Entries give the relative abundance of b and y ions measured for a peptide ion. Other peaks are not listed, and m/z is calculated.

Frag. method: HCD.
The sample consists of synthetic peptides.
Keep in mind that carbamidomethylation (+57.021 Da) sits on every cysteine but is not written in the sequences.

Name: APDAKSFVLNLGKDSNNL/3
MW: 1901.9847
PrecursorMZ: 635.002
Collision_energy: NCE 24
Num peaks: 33
132.102 42 y(1)
169.097 12 b(2)
246.145 16 y(2)
284.124 9 b(3)
355.161 7 b(4)
360.188 2 y(3)
408.716 16 b(8)²⁺
430.727 5 y(8)²⁺
465.258 28 b(9)²⁺
483.256 11 b(5)
487.749 7 y(9)²⁺
522.280 49 b(10)²⁺
544.291 5 y(10)²⁺
578.822 32 b(11)²⁺
607.332 5 b(12)²⁺
671.380 2 b(13)²⁺
690.342 7 y(6)
717.357 9 b(7)
728.893 5 b(14)²⁺
747.363 100 y(7)
772.409 7 b(15)²⁺
810.441 4 y(15)²⁺
816.425 54 b(8)
829.431 44 b(16)²⁺
860.447 32 y(8)
867.955 16 y(16)²⁺
886.452 58 b(17)²⁺
916.481 4 y(17)²⁺
929.509 28 b(9)
974.490 28 y(9)
1043.552 23 b(10)
1087.574 5 y(10)
1156.636 4 b(11)

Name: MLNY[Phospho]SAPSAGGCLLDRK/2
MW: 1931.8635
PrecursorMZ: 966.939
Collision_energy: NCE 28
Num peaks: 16
303.214 14 y(2)
359.175 9 b(3)
418.241 3 y(3)
587.306 4 y(11)²⁺
602.204 16 b(4)
760.274 11 b(6)
787.855 2 y(14)²⁺
844.877 23 y(15)²⁺
861.461 4 y(7)
901.419 8 y(16)²⁺
918.483 16 y(8)
989.520 8 y(9)
1076.552 8 y(10)
1173.604 100 y(11)
1244.642 18 y(12)
1331.674 13 y(13)

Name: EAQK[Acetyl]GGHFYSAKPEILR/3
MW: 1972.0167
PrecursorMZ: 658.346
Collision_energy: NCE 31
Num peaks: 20
175.119 14 y(1)
201.087 2 b(2)
314.195 14 y(5)²⁺
378.242 5 y(6)²⁺
457.277 4 y(8)²⁺
499.251 3 b(4)
530.330 4 y(4)
538.809 4 y(9)²⁺
612.343 11 y(10)²⁺
627.382 98 y(5)
680.872 13 y(11)²⁺
709.383 12 y(12)²⁺
737.894 100 y(13)²⁺
755.477 10 y(6)
822.946 63 y(14)²⁺
826.515 9 y(7)
886.976 13 y(15)²⁺
913.547 21 y(8)
1076.610 22 y(9)
1223.678 11 y(10)

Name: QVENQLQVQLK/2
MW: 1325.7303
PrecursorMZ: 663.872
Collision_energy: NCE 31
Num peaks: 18
147.113 48 y(1)
228.134 56 b(2)
260.197 59 y(2)
357.177 16 b(3)
388.255 61 y(3)
471.220 21 b(4)
487.324 92 y(4)
599.278 4 b(5)
615.382 84 y(5)
712.362 12 b(6)
728.466 94 y(6)
840.421 6 b(7)
856.525 32 y(7)
939.489 2 b(8)
970.568 53 y(8)
1099.611 100 y(9)
1180.632 1 b(10)
1198.679 8 y(10)

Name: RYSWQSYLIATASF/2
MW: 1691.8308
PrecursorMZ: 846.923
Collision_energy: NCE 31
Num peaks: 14
324.155 23 y(3)
407.204 5 b(3)
486.222 14 b(7)²⁺
496.240 12 y(5)
542.764 42 b(8)²⁺
593.283 15 b(4)
599.306 15 b(9)²⁺
721.342 22 b(5)
808.374 13 b(6)
971.437 56 b(7)
1084.521 93 b(8)
1197.605 100 b(9)
1369.690 25 b(11)
1440.727 11 b(12)

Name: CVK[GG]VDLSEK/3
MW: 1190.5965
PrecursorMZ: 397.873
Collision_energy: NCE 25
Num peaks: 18
147.113 23 y(1)
238.639 7 y(4)²⁺
251.626 15 b(3)²⁺
260.106 24 b(2)
276.155 12 y(2)
296.153 4 y(5)²⁺
301.160 4 b(4)²⁺
345.687 2 y(6)²⁺
358.673 5 b(5)²⁺
363.187 88 y(3)
466.756 27 y(7)²⁺
476.271 71 y(4)
502.244 20 b(3)
516.290 7 y(8)²⁺
591.298 100 y(5)
601.313 5 b(4)
690.367 27 y(6)
716.340 6 b(5)

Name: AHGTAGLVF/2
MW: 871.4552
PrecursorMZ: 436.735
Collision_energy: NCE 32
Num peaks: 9
166.086 89 y(1)
209.103 16 b(2)
265.155 12 y(2)
266.125 6 b(3)
367.172 7 b(4)
438.210 5 b(5)
495.231 49 b(6)
608.315 100 b(7)
707.383 15 b(8)

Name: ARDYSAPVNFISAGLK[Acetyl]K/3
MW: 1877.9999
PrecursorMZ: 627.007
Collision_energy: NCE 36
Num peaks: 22
147.113 4 y(1)
317.218 42 y(2)
332.656 2 b(6)²⁺
343.172 3 b(3)
381.182 14 b(7)²⁺
430.302 6 y(3)
430.717 1 b(8)²⁺
487.324 25 y(4)
487.738 3 b(9)²⁺
506.236 1 b(4)
558.361 21 y(5)
561.272 18 b(10)²⁺
593.268 8 b(5)
645.393 89 y(6)
664.305 100 b(6)
758.477 26 y(7)
761.358 1 b(7)
860.426 31 b(8)
905.545 12 y(8)
974.469 58 b(9)
1019.588 11 y(9)
1121.537 17 b(10)

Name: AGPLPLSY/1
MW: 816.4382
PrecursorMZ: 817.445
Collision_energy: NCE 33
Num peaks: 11
182.081 3 y(1)
226.119 54 b(3)
269.113 22 y(2)
339.203 14 b(4)
382.197 6 y(3)
436.255 11 b(5)
479.250 100 y(4)
549.340 9 b(6)
592.334 2 y(5)
636.372 5 b(7)
689.387 5 y(6)

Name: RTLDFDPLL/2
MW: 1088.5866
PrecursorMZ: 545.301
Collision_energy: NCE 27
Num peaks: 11
132.102 10 y(1)
245.186 3 y(2)
342.239 11 y(3)
371.240 1 b(3)
374.685 7 b(6)²⁺
423.211 38 b(7)²⁺
486.267 7 b(4)
633.336 8 b(5)
748.362 100 b(6)
845.415 25 b(7)
958.499 24 b(8)

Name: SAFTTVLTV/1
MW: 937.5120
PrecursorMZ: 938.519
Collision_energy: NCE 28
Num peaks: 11
159.076 6 b(2)
219.134 19 y(2)
306.145 44 b(3)
332.218 11 y(3)
407.193 47 b(4)
431.286 3 y(4)
508.240 53 b(5)
532.334 6 y(5)
607.309 100 b(6)
720.393 39 b(7)
821.440 22 b(8)

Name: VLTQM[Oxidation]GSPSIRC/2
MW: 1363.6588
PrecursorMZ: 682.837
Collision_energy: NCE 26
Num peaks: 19
179.048 7 y(1)
213.160 39 b(2)
314.207 13 b(3)
335.150 28 y(2)
442.266 11 b(4)
448.234 7 y(3)
462.207 5 y(8)²⁺
526.237 21 y(9)²⁺
535.266 4 y(4)
576.760 83 y(10)²⁺
589.301 9 b(5)
593.816 7 b(11)²⁺
632.318 100 y(5)
719.350 18 y(6)
733.355 9 b(7)
776.372 71 y(7)
923.407 55 y(8)
1051.466 15 y(9)
1152.514 16 y(10)

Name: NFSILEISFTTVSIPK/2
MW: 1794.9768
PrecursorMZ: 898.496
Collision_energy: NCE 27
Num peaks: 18
244.166 41 y(2)
262.119 41 b(2)
349.151 41 b(3)
357.250 5 y(3)
444.282 11 y(4)
462.235 10 b(4)
575.319 9 b(5)
644.398 5 y(6)
704.361 8 b(6)
745.445 7 y(7)
817.445 6 b(7)
892.514 7 y(8)
979.546 46 y(9)
1092.630 35 y(10)
1221.672 48 y(11)
1334.757 100 y(12)
1447.841 12 y(13)
1534.873 13 y(14)